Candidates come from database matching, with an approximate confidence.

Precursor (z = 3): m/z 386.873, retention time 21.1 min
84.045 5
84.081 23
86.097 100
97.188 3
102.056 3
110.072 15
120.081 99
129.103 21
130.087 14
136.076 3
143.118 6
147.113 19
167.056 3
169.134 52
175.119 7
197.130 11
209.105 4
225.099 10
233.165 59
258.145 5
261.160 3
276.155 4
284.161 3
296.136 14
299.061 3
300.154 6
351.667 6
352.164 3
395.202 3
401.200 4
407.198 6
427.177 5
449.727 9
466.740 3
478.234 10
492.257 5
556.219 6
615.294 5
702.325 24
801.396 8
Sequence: FIPVSHAMEK
Confidence: 99%
Also possible: none found
PTMs: none; Theoretical neutral mass: 1157.5903 Da; Share of listed intensity explained: 94%; Bond coverage: 8 of 9; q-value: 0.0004; Observed mass: 1157.597 Da
Peak identities:
E-H2O immonium	84.045
K-NH3 immonium	84.081
L/I immonium	86.097
E immonium	102.056
H immonium	110.072
F immonium	120.081
y1-H2O	129.103
y1-NH3	130.087
y1	147.113
internal PV-CO	169.134
internal PV	197.130
internal HA	209.105
internal SH	225.099
a2	233.165
y2-H2O	258.145
b2	261.160
y2	276.155
internal PVS	284.161
internal SHA	296.136
y8^3	300.154
y6^2	351.667
internal VSHA	395.202
y7^2	401.200
y3	407.198
internal SHAM	427.177
y8^2	449.727
y4	478.234
internal PVSHA	492.257
y5	615.294
y6	702.325
y7	801.396

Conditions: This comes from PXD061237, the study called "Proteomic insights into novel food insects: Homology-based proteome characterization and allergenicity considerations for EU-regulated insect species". Recorded for this sample: material: dried whole insect powder. Enzyme: trypsin. Analysis was carried out on Q Exactive HF.